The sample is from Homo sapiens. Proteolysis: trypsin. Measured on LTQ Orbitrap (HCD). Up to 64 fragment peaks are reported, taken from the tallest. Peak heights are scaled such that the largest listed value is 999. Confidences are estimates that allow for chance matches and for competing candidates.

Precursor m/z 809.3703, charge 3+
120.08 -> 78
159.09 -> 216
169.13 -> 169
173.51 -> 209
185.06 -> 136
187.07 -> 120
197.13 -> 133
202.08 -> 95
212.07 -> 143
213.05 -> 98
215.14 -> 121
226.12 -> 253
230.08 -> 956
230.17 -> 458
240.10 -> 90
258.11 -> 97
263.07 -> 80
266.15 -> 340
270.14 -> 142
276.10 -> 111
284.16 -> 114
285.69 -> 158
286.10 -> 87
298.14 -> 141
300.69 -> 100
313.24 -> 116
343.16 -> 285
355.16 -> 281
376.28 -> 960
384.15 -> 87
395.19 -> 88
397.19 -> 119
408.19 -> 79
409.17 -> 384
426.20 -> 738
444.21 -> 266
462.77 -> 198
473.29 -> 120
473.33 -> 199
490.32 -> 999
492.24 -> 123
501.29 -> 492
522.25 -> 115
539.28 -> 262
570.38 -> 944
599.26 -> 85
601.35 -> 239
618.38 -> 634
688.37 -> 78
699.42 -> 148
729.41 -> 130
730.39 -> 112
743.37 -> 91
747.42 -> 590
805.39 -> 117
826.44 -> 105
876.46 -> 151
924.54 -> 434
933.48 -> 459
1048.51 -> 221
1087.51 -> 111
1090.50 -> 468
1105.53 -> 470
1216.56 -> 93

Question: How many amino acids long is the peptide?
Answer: It has 19 residues.

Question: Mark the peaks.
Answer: 376.28: y1; 490.32: y2; 618.38: y3; 747.42: y4; 876.46: y5; 933.48: y6; 1048.51: y7; 1105.53: y8; 230.08: b2; 343.16: b3; 444.21: b4; 743.37: b6; 473.29: y2-NH3; 601.35: y3-NH3; 729.41: y4-H2O; 730.39: y4-NH3; 1087.51: y8-H2O; 1216.56: y9-NH3; 1090.50: y17-NH3(2+); 212.07: b2-H2O; 213.05: b2-NH3; 426.20: b4-H2O; 539.28: b5-H2O; 202.08: a2; 187.07: int(GE); 197.13: int(LT-H2O); 215.14: int(LT); 240.10: int(EQ-H2O); 258.11: int(EQ); 263.07: int(DM[Oxidation]); 276.10: int(M[Oxidation]Q); 159.09: W immonium; 230.17: intact tag

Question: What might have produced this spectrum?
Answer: DNLTLWTSDM[Oxidation]QGDGEEQNK[TMT6plex]
Chance of being right: 0.98